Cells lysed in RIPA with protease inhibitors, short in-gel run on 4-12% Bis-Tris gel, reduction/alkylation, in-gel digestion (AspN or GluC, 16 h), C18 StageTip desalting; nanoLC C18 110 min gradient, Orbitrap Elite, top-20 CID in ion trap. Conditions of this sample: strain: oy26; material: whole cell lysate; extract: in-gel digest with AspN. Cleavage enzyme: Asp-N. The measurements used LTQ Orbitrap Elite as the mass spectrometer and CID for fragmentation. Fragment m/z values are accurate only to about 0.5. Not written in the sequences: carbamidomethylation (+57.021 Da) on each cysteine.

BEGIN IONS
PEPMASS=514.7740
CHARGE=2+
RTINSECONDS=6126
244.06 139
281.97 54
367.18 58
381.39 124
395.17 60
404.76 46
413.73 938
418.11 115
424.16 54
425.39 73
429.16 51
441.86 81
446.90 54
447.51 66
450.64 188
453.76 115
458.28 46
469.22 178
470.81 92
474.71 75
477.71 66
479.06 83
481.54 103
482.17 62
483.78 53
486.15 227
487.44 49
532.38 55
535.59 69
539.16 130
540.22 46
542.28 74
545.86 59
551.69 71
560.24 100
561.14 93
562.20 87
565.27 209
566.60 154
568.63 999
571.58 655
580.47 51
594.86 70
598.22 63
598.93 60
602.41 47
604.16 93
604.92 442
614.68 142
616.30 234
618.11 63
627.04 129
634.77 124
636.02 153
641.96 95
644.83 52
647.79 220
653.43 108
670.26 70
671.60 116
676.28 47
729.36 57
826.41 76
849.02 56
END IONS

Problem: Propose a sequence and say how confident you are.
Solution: DSPLFTVLH
Probability correct: 99%

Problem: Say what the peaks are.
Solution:
- b3-H2O, 281.97
- b4-H2O, 395.17
- y7++, 413.73
- y4, 469.22
- b5-H2O, 542.28
- b5, 560.24
- y5-H2O, 598.22
- y5, 616.30
- y6, 729.36
- y7, 826.41

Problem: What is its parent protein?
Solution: Protein kti12 (kti12, Q9P7V4), residues 154 to 162.

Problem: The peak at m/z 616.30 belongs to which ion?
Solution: For m/z 616.30, the assignment is y5: the last 5 residues (FTVLH), charge 1+.

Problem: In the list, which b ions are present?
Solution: b5.

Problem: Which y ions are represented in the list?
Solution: y4, y5, y6 and y7.